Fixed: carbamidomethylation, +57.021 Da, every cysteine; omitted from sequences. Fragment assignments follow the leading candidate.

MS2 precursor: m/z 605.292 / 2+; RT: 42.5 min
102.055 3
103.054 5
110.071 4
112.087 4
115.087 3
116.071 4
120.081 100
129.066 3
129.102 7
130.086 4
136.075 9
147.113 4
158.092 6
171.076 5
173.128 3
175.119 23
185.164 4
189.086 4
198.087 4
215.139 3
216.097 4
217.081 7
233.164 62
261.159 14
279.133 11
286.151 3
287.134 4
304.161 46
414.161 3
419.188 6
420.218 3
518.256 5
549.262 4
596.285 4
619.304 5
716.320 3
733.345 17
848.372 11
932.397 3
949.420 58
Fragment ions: {"175.119": "y1", "304.161": "y2", "419.188": "y3", "518.256": "y4", "619.304": "y5", "733.345": "y6", "848.372": "y7", "949.420": "y8", "261.159": "b2", "158.092": "y1-NH3", "286.151": "y2-H2O", "287.134": "y2-NH3", "716.320": "y6-NH3", "932.397": "y8-NH3", "233.164": "a2", "596.285": "precursor-H2O++", "189.086": "int. TD-CO", "198.087": "int. NT-H2O", "215.139": "int. IT", "216.097": "int. NT", "217.081": "int. TD", "102.055": "imm. E", "112.087": "imm. R-NH3", "120.081": "imm. F"}
Top candidate: FITDNTVDER
Posterior probability: 99%
Other candidates: none
Formula: C51H80N14O20; Theoretical neutral mass: 1208.5673 Da; Protein match: BMA-ISW-1 (Bma-isw-1, A0A1P6BZC0)

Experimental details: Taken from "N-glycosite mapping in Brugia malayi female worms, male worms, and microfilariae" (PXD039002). Sample origin: Brugia malayi. Conditions of this sample: material: microfilariae; time: microfilariae; treatment: PNGase F deglycosylation in 18O water; extract: total tryptic peptides (no enrichment). The protease here was trypsin. For these measurements the instrument was Q Exactive and fragmentation was done by HCD.